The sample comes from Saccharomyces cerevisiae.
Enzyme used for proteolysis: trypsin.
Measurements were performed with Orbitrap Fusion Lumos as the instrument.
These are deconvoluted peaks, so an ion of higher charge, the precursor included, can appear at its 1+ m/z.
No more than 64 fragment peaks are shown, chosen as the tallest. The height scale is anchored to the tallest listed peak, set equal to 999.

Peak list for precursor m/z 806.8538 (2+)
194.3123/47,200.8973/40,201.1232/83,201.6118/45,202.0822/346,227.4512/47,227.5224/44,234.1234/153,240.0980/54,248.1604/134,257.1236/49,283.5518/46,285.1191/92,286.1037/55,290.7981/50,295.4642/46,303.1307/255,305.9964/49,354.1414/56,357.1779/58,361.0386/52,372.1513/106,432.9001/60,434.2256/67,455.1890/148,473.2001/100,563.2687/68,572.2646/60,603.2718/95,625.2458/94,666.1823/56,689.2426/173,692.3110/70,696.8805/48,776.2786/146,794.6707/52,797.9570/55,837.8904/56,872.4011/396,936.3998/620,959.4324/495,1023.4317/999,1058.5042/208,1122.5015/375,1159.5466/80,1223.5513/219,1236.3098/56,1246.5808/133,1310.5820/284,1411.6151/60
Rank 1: SNTSTVSPM[+15.9949]EEADTK 99%
Mods: oxidation on M9
Formula: C63H105N17O30S
Calculated monoisotopic mass: 1611.6934 Da
Matched intensity: 77%
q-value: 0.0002
Protein match: Nucleoporin NUP159 (NUP159, P40477)
Position in protein: 883-897
Order not shown by the fragments: S1-N2, P8-M9, A12-D13, T14-K15
Fragment ions: 201.1232 [internal TV] | 202.0822 [b2] | 248.1604 [y2] | 285.1191 [b3-H2O] | 286.1037 [b3-NH3] | 303.1307 [b3] | 372.1513 [b4-H2O] | 434.2256 [y4] | 473.2001 [b5-H2O] | 563.2687 [y5] | 572.2646 [b6-H2O] | 603.2718 [y11-H2O++] | 689.2426 [internal PM[+15.9949]EEAD] | 692.3110 [y6] | 872.4011 [y8-CH4SO] | 936.3998 [y8] | 959.4324 [y9-CH4SO] | 1023.4317 [y9] | 1058.5042 [y10-CH4SO] | 1122.5015 [y10] | 1159.5466 [y11-CH4SO] | 1223.5513 [y11] | 1246.5808 [y12-CH4SO] | 1310.5820 [y12]